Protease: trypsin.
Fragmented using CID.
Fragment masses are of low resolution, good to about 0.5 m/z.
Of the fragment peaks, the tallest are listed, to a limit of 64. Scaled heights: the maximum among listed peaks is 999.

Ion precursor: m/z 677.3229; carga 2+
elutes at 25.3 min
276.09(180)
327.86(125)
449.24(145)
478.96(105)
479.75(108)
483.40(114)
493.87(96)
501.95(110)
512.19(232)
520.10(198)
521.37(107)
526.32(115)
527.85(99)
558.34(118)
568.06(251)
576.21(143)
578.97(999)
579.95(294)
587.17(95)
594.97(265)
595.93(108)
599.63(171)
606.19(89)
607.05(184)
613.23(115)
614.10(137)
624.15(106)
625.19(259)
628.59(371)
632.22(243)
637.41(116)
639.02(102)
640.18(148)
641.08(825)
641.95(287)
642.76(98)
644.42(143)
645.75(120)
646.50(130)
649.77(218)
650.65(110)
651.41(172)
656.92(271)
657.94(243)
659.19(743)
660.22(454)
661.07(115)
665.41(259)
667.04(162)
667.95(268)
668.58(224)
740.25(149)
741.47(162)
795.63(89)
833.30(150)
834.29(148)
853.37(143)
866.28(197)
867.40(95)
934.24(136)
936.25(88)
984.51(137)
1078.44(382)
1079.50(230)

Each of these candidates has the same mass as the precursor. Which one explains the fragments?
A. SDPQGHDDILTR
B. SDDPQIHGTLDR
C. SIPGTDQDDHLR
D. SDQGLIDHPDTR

Answer: D
Counting the matched b and y ions gives 6 for A, 1 for B, 1 for C and 10 for D.

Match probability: 0.99
Annotated peaks: 276.09 y2, 614.10 b6, 625.19 y5, 668.58 parent-H2O 2+, 740.25 y6, 853.37 y7, 866.28 b8, 867.40 b8 M+1, 1078.44 b10, 1079.50 b10 M+1